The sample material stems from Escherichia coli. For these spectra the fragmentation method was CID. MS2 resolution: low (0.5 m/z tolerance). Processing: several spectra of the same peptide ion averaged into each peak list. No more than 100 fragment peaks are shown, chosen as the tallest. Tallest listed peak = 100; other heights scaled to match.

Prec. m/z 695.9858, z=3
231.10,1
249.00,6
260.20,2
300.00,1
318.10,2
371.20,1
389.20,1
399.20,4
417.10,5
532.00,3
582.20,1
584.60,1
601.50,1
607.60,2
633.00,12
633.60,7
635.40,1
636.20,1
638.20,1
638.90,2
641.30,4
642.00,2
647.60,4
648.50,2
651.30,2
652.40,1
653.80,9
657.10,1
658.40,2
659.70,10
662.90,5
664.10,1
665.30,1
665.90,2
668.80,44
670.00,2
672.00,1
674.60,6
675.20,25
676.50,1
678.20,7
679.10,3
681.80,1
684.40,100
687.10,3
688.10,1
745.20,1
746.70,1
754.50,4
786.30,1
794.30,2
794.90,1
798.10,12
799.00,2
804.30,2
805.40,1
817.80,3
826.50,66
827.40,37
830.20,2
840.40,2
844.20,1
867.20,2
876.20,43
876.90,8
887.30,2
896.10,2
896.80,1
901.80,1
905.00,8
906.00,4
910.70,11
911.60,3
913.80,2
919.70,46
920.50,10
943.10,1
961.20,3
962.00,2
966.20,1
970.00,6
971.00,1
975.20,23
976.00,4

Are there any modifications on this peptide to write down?
Yes, modified as follows: oxidation on M1 and oxidation on M13.

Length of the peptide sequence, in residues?
The peptide is 19 residues long.

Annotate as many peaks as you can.
- y_2 +LK, 260.20
- y_11++, 633.00
- y_13++ +QD, 754.50
- y_14++ +S, 798.10
- y_15++ +G, 826.50
- y_16++ +V, 876.20
- y_17++ +S, 919.70
- y_18++ +T, 970.00
- b_2 +M(ox)T, 249.00
- b_17++, 913.80
- y_17-H2O++, 910.70
- b_3-H2O, 318.10
- b_4-H2O, 417.10
- b_8-H2O, 804.30
- b_8-H2O isotope, 805.40

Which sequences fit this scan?
M(ox)TSVGSQDTTGPM(ox)TRDELK
Probability: 0.99

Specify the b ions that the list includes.
b2 and b17.

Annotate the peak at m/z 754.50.
The peak at m/z 754.50 comes from y_13++, that is, the last 13 residues (QDTTGPMTRDELK), charge 2+.